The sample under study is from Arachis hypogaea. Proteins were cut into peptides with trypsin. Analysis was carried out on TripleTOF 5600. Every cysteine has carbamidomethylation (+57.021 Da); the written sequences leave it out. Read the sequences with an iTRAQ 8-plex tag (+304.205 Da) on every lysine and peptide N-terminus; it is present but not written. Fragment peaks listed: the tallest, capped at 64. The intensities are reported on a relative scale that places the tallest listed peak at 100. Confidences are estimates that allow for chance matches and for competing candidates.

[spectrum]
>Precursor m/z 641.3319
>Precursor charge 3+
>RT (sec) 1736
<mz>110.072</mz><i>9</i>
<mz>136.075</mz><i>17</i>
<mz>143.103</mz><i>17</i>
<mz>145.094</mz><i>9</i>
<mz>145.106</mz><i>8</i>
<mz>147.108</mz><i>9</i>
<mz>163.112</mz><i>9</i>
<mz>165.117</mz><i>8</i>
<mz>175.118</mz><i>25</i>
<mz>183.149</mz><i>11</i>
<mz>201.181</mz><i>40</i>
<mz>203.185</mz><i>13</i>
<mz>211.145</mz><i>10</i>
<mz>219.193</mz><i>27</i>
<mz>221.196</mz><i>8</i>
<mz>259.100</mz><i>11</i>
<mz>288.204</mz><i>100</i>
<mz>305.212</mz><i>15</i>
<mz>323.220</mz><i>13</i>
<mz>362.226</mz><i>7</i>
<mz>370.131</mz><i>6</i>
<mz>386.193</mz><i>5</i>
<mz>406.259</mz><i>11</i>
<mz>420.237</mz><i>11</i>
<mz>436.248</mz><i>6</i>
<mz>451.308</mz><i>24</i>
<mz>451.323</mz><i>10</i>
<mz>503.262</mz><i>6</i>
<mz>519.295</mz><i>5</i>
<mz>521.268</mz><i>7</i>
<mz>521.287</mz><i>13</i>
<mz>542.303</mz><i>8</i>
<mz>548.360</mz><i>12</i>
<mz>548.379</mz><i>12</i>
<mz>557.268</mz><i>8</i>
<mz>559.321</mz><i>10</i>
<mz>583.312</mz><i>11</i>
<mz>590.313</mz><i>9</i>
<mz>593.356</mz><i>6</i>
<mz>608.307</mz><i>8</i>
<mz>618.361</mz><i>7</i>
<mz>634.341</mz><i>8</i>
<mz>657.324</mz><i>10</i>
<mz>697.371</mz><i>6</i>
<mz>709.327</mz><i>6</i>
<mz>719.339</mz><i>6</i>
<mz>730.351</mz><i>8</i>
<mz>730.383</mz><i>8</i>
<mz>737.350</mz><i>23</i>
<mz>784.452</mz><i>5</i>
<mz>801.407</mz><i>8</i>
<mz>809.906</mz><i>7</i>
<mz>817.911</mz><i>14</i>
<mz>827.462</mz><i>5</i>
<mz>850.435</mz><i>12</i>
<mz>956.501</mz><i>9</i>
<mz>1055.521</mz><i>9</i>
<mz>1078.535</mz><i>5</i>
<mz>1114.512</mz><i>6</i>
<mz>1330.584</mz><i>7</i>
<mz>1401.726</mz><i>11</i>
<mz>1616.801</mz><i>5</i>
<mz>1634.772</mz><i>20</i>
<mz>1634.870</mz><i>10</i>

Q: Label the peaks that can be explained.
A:
  175.118 y1 +R
  288.204 y2 +L
  559.321 y4 +RD
  1401.726 y12
  406.259 b1 +T
  521.287 b2 +D
  737.350 b4 +SE
  850.435 b5 +L
  817.911 b12++
  542.303 y4-NH3
  657.324 y5-NH3
  590.313 b3-H2O
  719.339 b4-H2O
  1616.801 b12-H2O
  305.212 cleaved tag

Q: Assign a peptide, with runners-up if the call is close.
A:
1) TDSELVEAVDRDLR (prob. 99%)

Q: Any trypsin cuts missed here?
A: 1, C-terminal to R11.